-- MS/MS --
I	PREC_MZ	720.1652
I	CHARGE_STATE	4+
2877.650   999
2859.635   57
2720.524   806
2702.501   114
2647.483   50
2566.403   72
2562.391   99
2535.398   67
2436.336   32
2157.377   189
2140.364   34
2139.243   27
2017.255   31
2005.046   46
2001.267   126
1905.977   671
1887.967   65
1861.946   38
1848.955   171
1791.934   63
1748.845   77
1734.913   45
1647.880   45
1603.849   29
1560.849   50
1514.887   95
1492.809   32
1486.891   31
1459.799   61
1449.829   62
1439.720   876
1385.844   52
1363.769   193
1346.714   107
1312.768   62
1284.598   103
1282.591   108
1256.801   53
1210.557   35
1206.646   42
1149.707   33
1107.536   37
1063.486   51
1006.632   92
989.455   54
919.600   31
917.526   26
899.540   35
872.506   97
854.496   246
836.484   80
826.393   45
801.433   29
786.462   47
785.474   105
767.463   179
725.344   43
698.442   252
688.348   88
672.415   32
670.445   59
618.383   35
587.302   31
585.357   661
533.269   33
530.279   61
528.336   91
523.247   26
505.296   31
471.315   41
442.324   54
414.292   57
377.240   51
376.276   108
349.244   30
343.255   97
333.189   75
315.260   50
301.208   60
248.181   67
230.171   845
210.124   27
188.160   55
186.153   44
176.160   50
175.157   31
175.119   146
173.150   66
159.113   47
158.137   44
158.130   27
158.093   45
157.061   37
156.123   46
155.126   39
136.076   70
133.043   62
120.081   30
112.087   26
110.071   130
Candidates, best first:
#1 [+229.1629]-LVTENLK[+229.1629]EEPMESGK[+229.1629]EK[+229.1629] - strong
Modifications: a TMT 6/10/11-plex tag on the N-terminus, a TMT 6/10/11-plex tag on K7, a TMT 6/10/11-plex tag on K15 and a TMT 6/10/11-plex tag on K17
Monoisotopic mass: 2876.6340 Da
Share of listed intensity explained: 27%
Backbone bonds with an ion: 11 of 16
Source protein: Anoctamin-10 (ANO10, Q9NW15)
Protein positions: 642-658
Protein's organism: Homo sapiens
Precursor neutral mass: 2876.632 Da
Residues the ladder does not order: T3-E4, P10-E12, G14-E16
Peak labels: 2877.65 is precursor, 230.17 is whole tag, 1363.77 is y8, 376.28 is y1, 343.26 is b1, 1514.89 is b9, 1006.63 is y5, 2535.40 is y16, 442.32 is b2, 1256.80 is b7, 1385.84 is b8, 315.26 is a1, 786.46 is b5, 899.54 is b6, 2436.34 is y15, 672.42 is b4, 1492.81 is y9, 919.60 is y4, 1486.89 is a9, 1603.85 is y10-H2O

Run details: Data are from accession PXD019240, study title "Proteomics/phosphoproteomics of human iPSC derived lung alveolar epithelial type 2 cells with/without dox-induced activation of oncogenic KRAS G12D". The sample is from Homo sapiens. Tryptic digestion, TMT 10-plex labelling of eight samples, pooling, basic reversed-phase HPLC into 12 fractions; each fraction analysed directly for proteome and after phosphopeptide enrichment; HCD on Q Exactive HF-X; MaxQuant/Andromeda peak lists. Conditions of this sample: strain: iPSC line with NKX2-1 GFP and SFTPC tdTomato reporters; material: iPSC-derived alveolar epithelial type 2 cells; genotype: doxycycline-inducible KRAS G12D in AAVS1; extract: whole proteome; tmt mix: doxycycline vs vehicle. The proteins were cleaved with trypsin. Acquisition was done on Q Exactive HF-X. Peaks come from MaxQuant's processed lists, in which most multiply charged fragments are given as 1+.